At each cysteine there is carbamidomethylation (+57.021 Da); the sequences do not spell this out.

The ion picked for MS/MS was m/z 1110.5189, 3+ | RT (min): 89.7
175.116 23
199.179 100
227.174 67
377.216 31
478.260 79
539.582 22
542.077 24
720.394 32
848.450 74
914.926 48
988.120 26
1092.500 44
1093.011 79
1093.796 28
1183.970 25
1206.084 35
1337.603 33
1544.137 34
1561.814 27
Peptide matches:
* LLEDGEDFNLGDALDSSNSM[Oxidation]QTIQK[GG]TTTR	fairly confident, 90%
Modified residues: oxidation on M20 and a diglycine remnant of ubiquitin on K25
Formula: C136H221N39O56S
Precursor mass error: -0.5 ppm
Explained intensity: 68%
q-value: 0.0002
Organism: Homo sapiens
Observed mass: 3328.535 Da
Peak labels:
* 175.116 = y1+
* 377.216 = y3+
* 478.260 = y4+
* 720.394 = y5+
* 848.450 = y6+
* 1092.500 = y19++
* 1206.084 = y21++
* 227.174 = b2+
* 199.179 = a2+
* 1093.011 = y19++ isotope

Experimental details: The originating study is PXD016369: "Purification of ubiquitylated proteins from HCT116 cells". The biological source of the sample is Homo sapiens. Conditions of this sample: strain: HCT116; material: cells; health: colon carcinoma; treatment: untreated; dose: 0 M; time: 0 min; extract: di-Gly peptide enrichment of TUBE-captured ubiquitylated proteins. Protein digestion was performed with trypsin. The experiment used Q Exactive as its mass spectrometer.